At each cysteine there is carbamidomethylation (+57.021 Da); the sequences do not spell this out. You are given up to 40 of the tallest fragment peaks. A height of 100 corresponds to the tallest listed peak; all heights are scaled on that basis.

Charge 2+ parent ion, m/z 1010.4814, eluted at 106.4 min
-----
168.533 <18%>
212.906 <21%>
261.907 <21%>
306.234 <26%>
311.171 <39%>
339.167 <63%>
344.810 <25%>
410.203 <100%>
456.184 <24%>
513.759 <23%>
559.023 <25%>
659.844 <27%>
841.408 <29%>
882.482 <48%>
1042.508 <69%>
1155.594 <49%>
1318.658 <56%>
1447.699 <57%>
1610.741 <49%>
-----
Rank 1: (pyro)-QNIAYEYLCHLEEAKR (highly likely, 90%)
PTMs: cyclisation to pyroglutamate on the N-terminus
Molecular formula: C89H134N24O28S
Theoretical neutral mass: 2018.9520 Da
Precursor error: -1.9 ppm
Explained intensity: 67%
Bond coverage: 7 of 15
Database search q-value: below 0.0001
From protein: Ras GTPase-activating-like protein IQGAP2 (IQGAP2, Q13576)
Protein positions: 34-49
Species: Homo sapiens
Stretches of unproven order: Q1-I3, H10-R16
Ion assignments: a3 = 311.171; b3 = 339.167; b4 = 410.203; y13^2+ = 841.408; y7 = 882.482; y8 = 1042.508; y9 = 1155.594; y10 = 1318.658; y11 = 1447.699

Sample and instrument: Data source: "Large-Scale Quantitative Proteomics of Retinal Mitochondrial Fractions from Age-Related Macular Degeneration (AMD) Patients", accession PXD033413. The sample was taken from Homo sapiens. Sample details: material: retinal pigment epithelium, organelle-enriched fraction; clinical group: early AMD (Minnesota Grading System stage 2). The proteins had been digested by trypsin. MS used: Orbitrap Fusion Lumos.